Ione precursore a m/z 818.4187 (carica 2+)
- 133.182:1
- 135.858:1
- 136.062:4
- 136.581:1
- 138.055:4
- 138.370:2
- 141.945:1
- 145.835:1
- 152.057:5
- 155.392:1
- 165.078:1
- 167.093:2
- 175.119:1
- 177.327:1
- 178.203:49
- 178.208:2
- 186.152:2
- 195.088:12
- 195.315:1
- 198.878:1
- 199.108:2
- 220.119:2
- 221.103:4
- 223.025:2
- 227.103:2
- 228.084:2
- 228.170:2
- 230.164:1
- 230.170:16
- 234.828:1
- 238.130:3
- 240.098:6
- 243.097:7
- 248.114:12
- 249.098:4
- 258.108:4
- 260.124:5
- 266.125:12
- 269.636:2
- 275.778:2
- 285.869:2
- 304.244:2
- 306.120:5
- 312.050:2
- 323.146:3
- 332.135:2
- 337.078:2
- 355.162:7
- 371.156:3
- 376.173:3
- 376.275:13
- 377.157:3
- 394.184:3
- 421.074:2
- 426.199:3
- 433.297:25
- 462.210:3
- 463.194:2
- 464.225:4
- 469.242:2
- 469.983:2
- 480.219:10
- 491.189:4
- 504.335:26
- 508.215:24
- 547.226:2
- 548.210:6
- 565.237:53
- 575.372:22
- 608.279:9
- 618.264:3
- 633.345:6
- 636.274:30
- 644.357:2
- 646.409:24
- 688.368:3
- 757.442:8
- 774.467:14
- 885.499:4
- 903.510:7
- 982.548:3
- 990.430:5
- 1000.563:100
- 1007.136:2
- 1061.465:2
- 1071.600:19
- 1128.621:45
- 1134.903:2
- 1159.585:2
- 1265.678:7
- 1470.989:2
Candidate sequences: {"(ac)-AEQHGAPEQAAAGK(tmt)": "99%"}
Modified residues: acetylation on the N-terminus and a TMT 6/10/11-plex tag on K14
Formula: C66[13C]4H111N20[15N]O24
Monoisotopic mass: 1634.8215 Da
Precursor mass error: +0.8 ppm
Intensity explained: 77%
Cleavages seen: 12 of 13
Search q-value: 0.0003
Species: Mus musculus
Labelled peaks:
- int(HG-CO), 167.093
- int(HG), 195.088
- int(PE-CO), 199.108
- int(PE), 227.103
- tag ion, 230.170
- int(QH-CO), 238.130
- int(EQ-H2O), 240.098
- b2, 243.097
- int(EQ), 258.108
- int(QH), 266.125
- int(QHG), 323.146
- int(PEQ), 355.162
- b3, 371.156
- y1, 376.275
- int(QHGA), 394.184
- int(APEQ), 426.199
- y2, 433.297
- a4, 480.219
- b4-NH3, 491.189
- y3, 504.335
- b4, 508.215
- b5-H2O, 547.226
- b5-NH3, 548.210
- b5, 565.237
- y4, 575.372
- a6, 608.279
- b6-H2O, 618.264
- y11(2+), 633.345
- b6, 636.274
- y5, 646.409
- y12-H2O(2+), 688.368
- y6-NH3, 757.442
- y6, 774.467
- y7-H2O, 885.499
- y7, 903.510
- y8-H2O, 982.548
- b9, 990.430
- y8, 1000.563
- b10, 1061.465
- y9, 1071.600
- y10, 1128.621
- y11, 1265.678

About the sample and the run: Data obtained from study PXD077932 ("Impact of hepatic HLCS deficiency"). Sample from Mus musculus. The peptides result from digestion with trypsin. The spectra come from Orbitrap Fusion Lumos, and fragmentation was by HCD.